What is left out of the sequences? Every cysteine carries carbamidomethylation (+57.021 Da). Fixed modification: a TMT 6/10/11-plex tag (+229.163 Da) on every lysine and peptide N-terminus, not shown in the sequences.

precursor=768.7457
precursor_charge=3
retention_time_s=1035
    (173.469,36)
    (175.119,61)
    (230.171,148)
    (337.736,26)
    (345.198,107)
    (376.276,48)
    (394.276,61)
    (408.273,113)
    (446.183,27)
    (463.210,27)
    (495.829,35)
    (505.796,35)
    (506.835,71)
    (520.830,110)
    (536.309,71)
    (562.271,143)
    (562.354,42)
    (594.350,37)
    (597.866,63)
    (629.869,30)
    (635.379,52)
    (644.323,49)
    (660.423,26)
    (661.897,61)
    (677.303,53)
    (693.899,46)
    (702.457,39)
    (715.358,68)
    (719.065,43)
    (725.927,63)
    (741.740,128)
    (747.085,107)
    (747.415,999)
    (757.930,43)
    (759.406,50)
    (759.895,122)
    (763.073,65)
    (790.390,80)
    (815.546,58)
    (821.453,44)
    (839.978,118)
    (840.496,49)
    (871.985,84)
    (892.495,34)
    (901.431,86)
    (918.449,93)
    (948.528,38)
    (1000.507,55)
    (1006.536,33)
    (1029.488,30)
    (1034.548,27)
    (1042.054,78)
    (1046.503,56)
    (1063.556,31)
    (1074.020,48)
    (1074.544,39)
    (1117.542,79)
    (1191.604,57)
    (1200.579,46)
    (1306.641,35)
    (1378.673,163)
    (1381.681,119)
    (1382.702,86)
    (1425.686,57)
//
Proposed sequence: DKLPQM[+15.9949]AQQLDVCQR
Estimated confidence: firm
Modified residues: oxidation on M6 | Mass error: +0.9 ppm | Explained intensity: 54% | Observed mass: 2303.215 Da | Stretches of unproven order: P4-Q5, C13-Q14
Labelled peaks:
- y1, 175.119
- whole tag, 230.171
- b1, 345.198
- b3++, 408.273
- y3-NH3, 446.183
- y3, 463.210
- b5++, 520.830
- y4, 562.271
- b6++, 594.350
- b7++, 629.869
- y5, 677.303
- b8++, 693.899
- b2, 702.457
- precursor-CH4SO+++, 747.415
- b9++, 757.930
- precursor-NH3+++, 763.073
- y6, 790.390
- b3, 815.546
- b11++, 871.985
- y7-NH3, 901.431
- y7, 918.449
- y8-NH3, 1029.488
- y8, 1046.503
- y9, 1117.542
- y10-CH4SO, 1200.579
- y12-CH4SO, 1425.686
Likely also present: DGAGNAWVCK, charge 2, m/z 768.41; its peaks: y1 376.276, y2 536.309, y3 635.379, b5 644.323, b6 715.358, y4 821.453, y5 892.495, b8 1000.507, y6 1006.536, y7 1063.556

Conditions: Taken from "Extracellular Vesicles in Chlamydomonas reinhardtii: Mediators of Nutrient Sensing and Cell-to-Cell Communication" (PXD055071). The origin of the sample is Chlamydomonas reinhardtii. The sample: material: extracellular vesicles from culture medium. The protease used was trypsin. Mass spectrometer: Orbitrap Fusion. Fragmentation method: HCD.